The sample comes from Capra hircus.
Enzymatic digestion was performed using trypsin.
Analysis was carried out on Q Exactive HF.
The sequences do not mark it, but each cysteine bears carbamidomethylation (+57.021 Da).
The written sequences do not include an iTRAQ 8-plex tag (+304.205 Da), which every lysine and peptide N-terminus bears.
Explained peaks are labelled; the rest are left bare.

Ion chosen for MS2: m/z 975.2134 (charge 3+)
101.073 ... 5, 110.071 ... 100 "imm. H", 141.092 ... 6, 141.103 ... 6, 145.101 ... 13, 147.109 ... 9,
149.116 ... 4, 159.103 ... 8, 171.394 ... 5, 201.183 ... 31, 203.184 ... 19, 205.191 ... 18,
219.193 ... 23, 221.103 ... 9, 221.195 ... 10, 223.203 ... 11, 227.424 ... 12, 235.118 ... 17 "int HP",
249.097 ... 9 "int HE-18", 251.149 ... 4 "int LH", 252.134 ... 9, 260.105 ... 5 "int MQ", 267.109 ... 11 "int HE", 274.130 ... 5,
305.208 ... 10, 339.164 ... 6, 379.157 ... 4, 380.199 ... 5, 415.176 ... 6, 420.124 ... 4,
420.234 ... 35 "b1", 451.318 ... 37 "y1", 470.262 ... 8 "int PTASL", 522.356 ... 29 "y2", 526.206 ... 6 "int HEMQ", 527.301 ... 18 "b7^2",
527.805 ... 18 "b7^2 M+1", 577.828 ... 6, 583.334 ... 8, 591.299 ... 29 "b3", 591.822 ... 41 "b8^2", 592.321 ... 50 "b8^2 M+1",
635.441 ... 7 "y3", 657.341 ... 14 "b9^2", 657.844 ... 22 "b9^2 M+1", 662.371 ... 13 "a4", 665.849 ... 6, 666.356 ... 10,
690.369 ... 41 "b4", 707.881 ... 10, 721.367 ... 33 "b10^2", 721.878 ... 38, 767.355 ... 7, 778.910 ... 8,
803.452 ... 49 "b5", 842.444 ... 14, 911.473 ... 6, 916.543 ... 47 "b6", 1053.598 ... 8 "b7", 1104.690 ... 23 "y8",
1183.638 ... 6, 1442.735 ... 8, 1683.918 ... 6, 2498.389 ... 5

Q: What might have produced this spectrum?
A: DGNVLLHEMQIQHPTASLIAK
Est. probability: 99%

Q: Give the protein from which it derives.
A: Chaperonin containing TCP1 subunit 6B (CCT6B, A0A8C2RSI0), residues 59 to 79; the same sequence is also encoded elsewhere (other genes: 3).

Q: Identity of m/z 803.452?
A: m/z 803.452 is assigned as b5, that is, the first 5 residues (DGNVL), charge 1+.

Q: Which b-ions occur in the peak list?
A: b1, b3, b4, b5, b6, b7, b8, b9 and b10.